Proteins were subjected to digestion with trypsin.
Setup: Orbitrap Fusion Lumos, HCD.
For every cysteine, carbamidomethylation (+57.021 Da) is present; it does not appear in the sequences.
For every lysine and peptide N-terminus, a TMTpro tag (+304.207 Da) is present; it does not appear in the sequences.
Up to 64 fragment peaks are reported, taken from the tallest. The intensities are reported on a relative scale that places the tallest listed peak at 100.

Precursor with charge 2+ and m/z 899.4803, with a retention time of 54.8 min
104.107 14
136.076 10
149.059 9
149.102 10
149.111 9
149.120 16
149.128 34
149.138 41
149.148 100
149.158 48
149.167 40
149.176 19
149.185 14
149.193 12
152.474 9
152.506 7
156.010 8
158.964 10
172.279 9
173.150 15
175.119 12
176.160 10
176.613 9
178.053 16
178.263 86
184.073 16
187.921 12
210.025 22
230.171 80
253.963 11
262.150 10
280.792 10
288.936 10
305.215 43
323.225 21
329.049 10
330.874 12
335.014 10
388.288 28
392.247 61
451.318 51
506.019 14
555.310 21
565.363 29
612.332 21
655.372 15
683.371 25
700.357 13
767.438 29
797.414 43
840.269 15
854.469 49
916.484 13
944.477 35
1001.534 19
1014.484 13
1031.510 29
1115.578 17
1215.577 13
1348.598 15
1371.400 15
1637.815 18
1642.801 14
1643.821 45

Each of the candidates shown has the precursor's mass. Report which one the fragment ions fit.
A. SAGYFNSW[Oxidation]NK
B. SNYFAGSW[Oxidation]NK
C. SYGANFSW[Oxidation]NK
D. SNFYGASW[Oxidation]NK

C. b and y ions matched to peaks: 9 for A, 7 for B, 13 for C and 7 for D.

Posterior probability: 0.90
Annotated peaks: 136.076 immonium Y, 305.215 tag ion, 392.247 b1+, 451.318 y1+, 555.310 b2+, 565.363 y2+, 612.332 b3+, 655.372 a4+, 683.371 b4+, 767.438 y3+, 797.414 b5+, 854.469 y4+, 916.484 a6+, 944.477 b6+, 1001.534 y5+, 1014.484 b7-NH3+, 1031.510 b7+, 1115.578 y6+, 1215.577 b8-H2O+